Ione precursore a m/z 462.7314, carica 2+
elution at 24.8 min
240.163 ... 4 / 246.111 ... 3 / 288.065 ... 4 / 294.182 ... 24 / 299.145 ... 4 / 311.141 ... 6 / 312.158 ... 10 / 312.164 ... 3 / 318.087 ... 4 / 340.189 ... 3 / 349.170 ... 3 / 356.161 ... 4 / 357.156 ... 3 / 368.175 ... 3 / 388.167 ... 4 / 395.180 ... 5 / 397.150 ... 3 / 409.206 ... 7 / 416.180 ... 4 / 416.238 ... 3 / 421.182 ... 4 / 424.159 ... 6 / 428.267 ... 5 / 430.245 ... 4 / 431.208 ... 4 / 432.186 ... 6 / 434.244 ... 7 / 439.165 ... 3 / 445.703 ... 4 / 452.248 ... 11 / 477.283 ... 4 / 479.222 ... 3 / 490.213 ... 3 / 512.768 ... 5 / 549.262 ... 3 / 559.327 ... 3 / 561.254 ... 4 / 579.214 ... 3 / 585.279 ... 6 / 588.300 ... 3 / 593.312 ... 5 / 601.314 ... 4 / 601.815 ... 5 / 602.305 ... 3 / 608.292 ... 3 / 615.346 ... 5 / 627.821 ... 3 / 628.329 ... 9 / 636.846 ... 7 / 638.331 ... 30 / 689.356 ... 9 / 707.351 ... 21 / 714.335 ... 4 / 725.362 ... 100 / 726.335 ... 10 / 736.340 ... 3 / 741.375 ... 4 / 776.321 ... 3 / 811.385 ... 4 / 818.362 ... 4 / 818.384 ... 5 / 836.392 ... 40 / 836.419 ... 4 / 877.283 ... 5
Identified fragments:
m/z 294.182: y2
m/z 452.248: y4
m/z 638.331: y5
m/z 725.362: y6
m/z 434.244: y4-H2O
m/z 707.351: y6-H2O
m/z 836.392: y7-NH3
m/z 432.186: internal-SWGT
Suggested sequence: AQSWGTFK - confident, 99%
Explained intensity: 49%; Backbone bonds with an ion: 4 of 7; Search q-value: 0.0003; Source protein: M14 peptidase-family protein (CCNA_01036, A0A0H3C6B8); Protein positions: 927-934; Organism: Caulobacter vibrioides; Order taken from the database: A1-Q2, G5-T6, F7-K8

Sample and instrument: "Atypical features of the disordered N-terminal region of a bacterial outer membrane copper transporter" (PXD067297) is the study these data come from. Sample origin: Caulobacter vibrioides NA1000. Proteolytic enzyme: trypsin. The spectra were recorded on timsTOF Pro.